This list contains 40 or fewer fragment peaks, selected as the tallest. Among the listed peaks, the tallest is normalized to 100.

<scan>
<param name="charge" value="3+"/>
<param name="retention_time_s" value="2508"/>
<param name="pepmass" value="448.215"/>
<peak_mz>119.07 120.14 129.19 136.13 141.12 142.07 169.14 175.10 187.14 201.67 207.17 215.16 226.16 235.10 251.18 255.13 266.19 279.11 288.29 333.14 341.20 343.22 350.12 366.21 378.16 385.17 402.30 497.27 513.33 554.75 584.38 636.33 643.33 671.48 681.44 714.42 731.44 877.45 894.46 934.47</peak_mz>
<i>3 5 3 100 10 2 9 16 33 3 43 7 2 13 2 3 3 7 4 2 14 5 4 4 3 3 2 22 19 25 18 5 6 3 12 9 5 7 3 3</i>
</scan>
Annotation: 175.10 -> y1 +R, 402.30 -> y3 +AR, 201.67 -> y3(2+), 266.19 -> y4(2+) +E, 731.44 -> y6 +AE, 366.21 -> y6(2+), 894.46 -> y7 +Y, 497.27 -> y8(2+) +V, 554.75 -> y9(2+) +D, 636.33 -> y10(2+) +Y, 235.10 -> b2 +AY, 350.12 -> b3 +D, 385.17 -> y3-NH3, 513.33 -> y4-H2O, 643.33 -> y5-NH3, 714.42 -> y6-NH3, 877.45 -> y7-NH3, 207.17 -> a2, 136.13 -> imm Y
Putative IDs:
#1 AYDVYAEEARR (0.99)
PTMs: none | Formula: C58H87N17O20 | Calculated mass: 1341.6313 Da | Bonds covered: 8 of 10 | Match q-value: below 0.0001 | Source protein: Uncharacterized protein (AB1Y20_022952, A0AB34JFN5) | Measured neutral mass: 1341.623 Da

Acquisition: Species: Prymnesium parvum. Sample conditions: strain: 12B1; material: lyophilized cell pellet; extract: tryptic peptides (urea/SDS lysate). Proteins were cut into peptides with trypsin. For these measurements the instrument was Orbitrap Fusion and fragmentation was done by HCD. Fragment tolerance: 0.5 m/z.